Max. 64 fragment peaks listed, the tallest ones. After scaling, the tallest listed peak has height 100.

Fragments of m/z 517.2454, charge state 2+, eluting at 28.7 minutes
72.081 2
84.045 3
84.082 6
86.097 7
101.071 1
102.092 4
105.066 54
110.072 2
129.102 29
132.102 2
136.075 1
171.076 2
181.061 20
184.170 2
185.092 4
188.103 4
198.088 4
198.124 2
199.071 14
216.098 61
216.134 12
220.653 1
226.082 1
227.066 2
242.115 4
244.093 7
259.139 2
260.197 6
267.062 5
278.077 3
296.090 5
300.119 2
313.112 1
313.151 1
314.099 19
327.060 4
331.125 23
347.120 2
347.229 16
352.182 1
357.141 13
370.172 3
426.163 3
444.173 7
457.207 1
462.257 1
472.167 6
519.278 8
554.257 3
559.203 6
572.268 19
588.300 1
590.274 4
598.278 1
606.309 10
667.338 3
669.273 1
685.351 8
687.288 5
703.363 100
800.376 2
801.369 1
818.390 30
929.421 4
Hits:
1. SQDPSGDSKL	0.99
PTMs: none; Calculated mass: 1032.4724 Da; Share of listed intensity explained: 70%; Taxon: Homo sapiens; Precursor neutral mass: 1032.476 Da
Identified fragments:
  132.102 y1
  260.197 y2
  347.229 y3
  462.257 y4
  519.278 y5
  606.309 y6
  703.363 y7
  352.182 y7++
  818.390 y8
  216.098 b2
  331.125 b3
  588.300 y6-H2O
  685.351 y7-H2O
  800.376 y8-H2O
  801.369 y8-NH3
  929.421 y9-NH3
  198.088 b2-H2O
  199.071 b2-NH3
  313.112 b3-H2O
  314.099 b3-NH3
  188.103 a2
  185.092 internal-PS
  198.124 internal-SK-H2O
  216.134 internal-SK
  242.115 internal-PSG
  244.093 internal-QD
  300.119 internal-DPS
  347.120 internal-SGDS
  357.141 internal-DPSG
  444.173 internal-PSGDS
  572.268 internal-PSGDSK
  84.045 imm Q-NH3
  84.082 imm K-NH3
  86.097 imm L/I
  101.071 imm Q

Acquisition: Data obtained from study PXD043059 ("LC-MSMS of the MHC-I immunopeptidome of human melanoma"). This one is from Homo sapiens. Recorded for this sample: extract: MHC class I immunoprecipitated peptides. Which protease was used? None; the peptides were measured undigested. Measurements were performed with orbitrap as the instrument.